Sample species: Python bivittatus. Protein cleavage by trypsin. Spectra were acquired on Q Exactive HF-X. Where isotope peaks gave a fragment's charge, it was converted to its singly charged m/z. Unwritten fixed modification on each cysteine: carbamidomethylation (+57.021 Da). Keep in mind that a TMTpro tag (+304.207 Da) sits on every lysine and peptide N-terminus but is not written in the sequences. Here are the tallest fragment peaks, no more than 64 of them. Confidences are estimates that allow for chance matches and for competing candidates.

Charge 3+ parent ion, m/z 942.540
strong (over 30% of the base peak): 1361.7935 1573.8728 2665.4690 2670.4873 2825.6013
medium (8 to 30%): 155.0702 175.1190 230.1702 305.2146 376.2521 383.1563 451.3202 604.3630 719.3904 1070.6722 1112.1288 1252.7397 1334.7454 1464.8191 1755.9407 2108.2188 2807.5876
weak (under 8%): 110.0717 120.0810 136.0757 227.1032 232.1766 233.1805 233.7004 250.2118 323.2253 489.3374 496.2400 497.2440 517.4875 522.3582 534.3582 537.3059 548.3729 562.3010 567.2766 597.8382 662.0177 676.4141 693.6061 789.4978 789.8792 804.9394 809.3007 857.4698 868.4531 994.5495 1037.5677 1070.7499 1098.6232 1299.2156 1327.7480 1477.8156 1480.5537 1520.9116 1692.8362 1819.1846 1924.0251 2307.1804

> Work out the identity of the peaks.
120.0810 imm F, 175.1190 y1, 305.2146 tag ion, 376.2521 b1, 489.3374 b2, 604.3630 b3, 676.4141 y6, 719.3904 b4, 789.4978 y7, 804.9394 b10 2+, 1070.6722 y10, 1252.7397 b6, 1361.7935 y13, 1464.8191 b8, 1573.8728 y15, 1755.9407 b11, 1924.0251 b13, 2825.6013 prec

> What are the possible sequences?
ALDDTKPDGSFPAIIGFILAR 0.99

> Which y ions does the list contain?
y1, y6, y7, y10, y13 and y15.

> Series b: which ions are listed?
b1, b2, b3, b4, b6, b8, b10, b11 and b13.

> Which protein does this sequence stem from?
Amine oxidase (LOC103061946, A0A9F2WLM8), residues 222 to 242.